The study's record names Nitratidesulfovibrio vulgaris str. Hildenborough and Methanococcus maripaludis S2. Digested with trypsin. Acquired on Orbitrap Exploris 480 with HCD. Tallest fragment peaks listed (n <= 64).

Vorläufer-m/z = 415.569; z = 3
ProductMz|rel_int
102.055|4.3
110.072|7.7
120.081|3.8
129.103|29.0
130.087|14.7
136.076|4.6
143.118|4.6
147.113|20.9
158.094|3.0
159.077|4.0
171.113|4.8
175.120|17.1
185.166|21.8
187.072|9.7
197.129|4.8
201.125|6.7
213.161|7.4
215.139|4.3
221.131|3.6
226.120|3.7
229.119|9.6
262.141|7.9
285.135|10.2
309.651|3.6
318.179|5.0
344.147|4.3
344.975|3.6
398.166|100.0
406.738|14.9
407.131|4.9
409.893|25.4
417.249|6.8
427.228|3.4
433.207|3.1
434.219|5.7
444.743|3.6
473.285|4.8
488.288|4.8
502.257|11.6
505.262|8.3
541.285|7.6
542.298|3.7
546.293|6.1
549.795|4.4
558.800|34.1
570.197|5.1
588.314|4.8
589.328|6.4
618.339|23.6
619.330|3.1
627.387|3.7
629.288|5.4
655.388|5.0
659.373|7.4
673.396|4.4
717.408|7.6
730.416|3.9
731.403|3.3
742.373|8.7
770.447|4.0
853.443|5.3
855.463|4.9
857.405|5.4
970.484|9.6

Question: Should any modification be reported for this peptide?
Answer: No, nothing to report.

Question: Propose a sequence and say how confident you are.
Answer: KIDRDELLDK, probability 0.99

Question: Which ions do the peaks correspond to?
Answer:
102.055	Imm-E
129.103	y1-H2O
130.087	y1-NH3
147.113	y1
262.141	y2
409.893	parent-NH3 3+
427.228	b7-NH3 2+
444.743	y7 2+
502.257	y8 2+
541.285	b9-NH3 2+
549.795	b9 2+
558.800	y9 2+
853.443	b7-NH3

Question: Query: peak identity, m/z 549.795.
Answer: The ion b9 2+ accounts for m/z 549.795: the first 9 residues (KIDRDELLD), charge 2+.

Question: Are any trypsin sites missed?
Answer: 2 (after K1 and R4).

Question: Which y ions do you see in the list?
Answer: y1, y2, y7, y8 and y9.